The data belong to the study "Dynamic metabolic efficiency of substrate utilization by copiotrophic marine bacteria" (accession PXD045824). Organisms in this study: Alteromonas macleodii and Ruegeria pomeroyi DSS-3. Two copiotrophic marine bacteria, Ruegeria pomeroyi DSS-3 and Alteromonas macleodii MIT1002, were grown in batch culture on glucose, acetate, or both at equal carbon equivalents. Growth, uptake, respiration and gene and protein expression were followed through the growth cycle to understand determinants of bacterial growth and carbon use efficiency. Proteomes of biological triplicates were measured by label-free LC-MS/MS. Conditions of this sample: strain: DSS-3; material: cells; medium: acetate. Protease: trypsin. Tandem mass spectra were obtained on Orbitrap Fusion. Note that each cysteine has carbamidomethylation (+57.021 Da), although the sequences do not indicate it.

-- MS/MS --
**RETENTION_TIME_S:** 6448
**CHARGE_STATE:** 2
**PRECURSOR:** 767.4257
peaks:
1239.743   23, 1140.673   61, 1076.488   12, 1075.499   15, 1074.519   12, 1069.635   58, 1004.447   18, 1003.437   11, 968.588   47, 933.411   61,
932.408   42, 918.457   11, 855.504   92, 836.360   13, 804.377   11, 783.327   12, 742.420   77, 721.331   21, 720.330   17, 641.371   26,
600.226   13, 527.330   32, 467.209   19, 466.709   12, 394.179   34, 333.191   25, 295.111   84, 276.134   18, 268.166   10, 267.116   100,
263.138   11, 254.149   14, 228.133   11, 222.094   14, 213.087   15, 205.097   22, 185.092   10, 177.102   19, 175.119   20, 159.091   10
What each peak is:
y1 +R: 175.12
y5: 527.33
y6 +N: 641.37
y7 +T: 742.42
y8 +L: 855.50
y9 +L: 968.59
y10 +T: 1069.64
y11 +A: 1140.67
y12 +V: 1239.74
b2 +MY: 295.11
b3 +V: 394.18
a2: 267.12
int. YV: 263.14
Likeliest peptide: MYVATLLTNPAIAR, 99%
Explained intensity: 59%
Bond coverage: 9 of 13
Protein: Phosphoserine phosphatase (serB-2, Q5LN59)
Residues: 11-24
Stretches of unproven order: M1-Y2, P10-A13